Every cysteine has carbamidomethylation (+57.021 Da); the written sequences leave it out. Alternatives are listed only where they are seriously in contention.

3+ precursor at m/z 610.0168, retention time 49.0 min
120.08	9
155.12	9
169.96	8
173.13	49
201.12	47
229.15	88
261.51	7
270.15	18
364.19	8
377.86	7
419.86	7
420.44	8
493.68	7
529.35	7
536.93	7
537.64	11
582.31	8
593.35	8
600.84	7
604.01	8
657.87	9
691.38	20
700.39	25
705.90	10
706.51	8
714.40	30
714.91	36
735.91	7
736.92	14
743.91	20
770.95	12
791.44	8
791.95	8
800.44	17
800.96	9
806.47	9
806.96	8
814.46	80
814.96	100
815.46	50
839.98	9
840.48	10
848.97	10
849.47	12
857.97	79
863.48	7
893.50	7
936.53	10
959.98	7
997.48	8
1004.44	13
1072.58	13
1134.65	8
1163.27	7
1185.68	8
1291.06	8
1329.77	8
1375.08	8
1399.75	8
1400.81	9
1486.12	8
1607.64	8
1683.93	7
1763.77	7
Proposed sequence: LSSLLELHLQIHSQPL
Probability correct: 99%
Also possible: none close
Mods: none
Formula: C83H138N22O24
Theoretical neutral mass: 1827.0254 Da
Mass error: +1.7 ppm
Bond coverage: 11 of 15
Stretches of unproven order: L9-Q10, I11-Q14
Fragment annotation: 814.96 [y14^2 13C] | 229.15 [y2] | 814.46 [y14^2] | 857.97 [y15^2] | 173.13 [a2] | 201.12 [b2] | 714.91 [y12^2 13C] | 714.40 [y12^2] | 270.15 [b3-18] | 800.44 [b14^2] | 1072.58 [y9] | 770.95 [y13^2] | 849.47 [y15-17^2] | 705.90 [y12-17^2] | 840.48 [b15-18^2 13C] | 848.97 [b15^2] | 657.87 [y11^2] | 839.98 [b15-18^2] | 1185.68 [y10] | 604.01 [precursor-18^3] | 593.35 [y10^2] | 791.44 [b14-18^2] | 1134.65 [b10] | 893.50 [b8]

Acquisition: Sample conditions: run type: standard. Fragmentation | HCD. Material: synthetic peptides.